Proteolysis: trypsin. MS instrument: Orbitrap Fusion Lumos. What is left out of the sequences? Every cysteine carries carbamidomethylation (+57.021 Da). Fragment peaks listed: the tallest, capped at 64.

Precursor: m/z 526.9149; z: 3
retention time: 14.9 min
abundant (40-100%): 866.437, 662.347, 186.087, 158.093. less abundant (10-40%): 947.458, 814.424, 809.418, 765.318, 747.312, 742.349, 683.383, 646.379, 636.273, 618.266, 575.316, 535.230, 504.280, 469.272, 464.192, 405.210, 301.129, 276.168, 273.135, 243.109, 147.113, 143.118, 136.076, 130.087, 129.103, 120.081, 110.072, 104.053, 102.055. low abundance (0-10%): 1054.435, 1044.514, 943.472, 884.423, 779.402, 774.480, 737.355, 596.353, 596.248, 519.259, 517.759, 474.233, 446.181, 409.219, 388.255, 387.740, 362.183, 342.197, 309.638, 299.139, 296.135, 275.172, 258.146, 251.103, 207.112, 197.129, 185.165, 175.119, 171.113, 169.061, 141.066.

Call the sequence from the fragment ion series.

A precursor at m/z 526.9149 with charge 3+ means a neutral mass of 1577.723 Da.

In the y series, reading runs from the C-terminus and begins at water plus a proton (19.018):
y1 147.113: +128.095 = K
y2 275.172: +128.059 = Q
y3 388.255: +113.083 = L/I
y5 596.353: +208.098 = a gap that fits A + H (order open)
y6 683.383: +87.030 = S
y7 814.424: +131.041 = M
y8 943.472: +129.048 = E
y9 1044.514: +101.042 = T
What remains between the final y ion and the whole peptide (MH+)? 534.22 = an unresolved gap

b-ion series, N-terminus onward, starting at 1.007 (a proton):
b2 301.129: +300.122 = a gap that fits H + Y, or N + W (order open)
b3 464.192: +163.063 = Y
b4 535.230: +71.038 = A
b5 636.273: +101.043 = T
b6 765.318: +129.045 = E
b(n) 1054.435: +289.117 = an unresolved gap

The complement of y 596.353 lies 71.05 from b 1054.435: A
The complement of y 388.255 lies 137.05 from b 1054.435: H

Together the steps give (300.122 Da)YATEMSAHLQK, with each open stretch written as its mass. L = Leu or Ile.

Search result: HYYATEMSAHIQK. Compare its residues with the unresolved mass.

300.122: HY, 300.122 by calculation
Calculated mass 1577.730 Da; observed 1577.723 Da.

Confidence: very strong, 99%
Explained peaks:
110.072 imm H
683.383 y6
301.129 b2
129.103 y1-H2O
765.318 b6
618.266 b5-H2O
814.424 y7
273.135 a2
147.113 y1
136.076 imm Y
104.053 imm M
535.230 b4
102.055 imm E
747.312 b6-H2O
464.192 b3
130.087 y1-NH3
636.273 b5
596.353 y5
296.135 int. SAH
388.255 y3
409.219 int. SAHI
943.472 y8
446.181 b3-H2O
309.638 b5-H2O++
275.172 y2
258.146 y2-NH3
1044.514 y9
596.248 b10++
1054.435 b9
342.197 y6++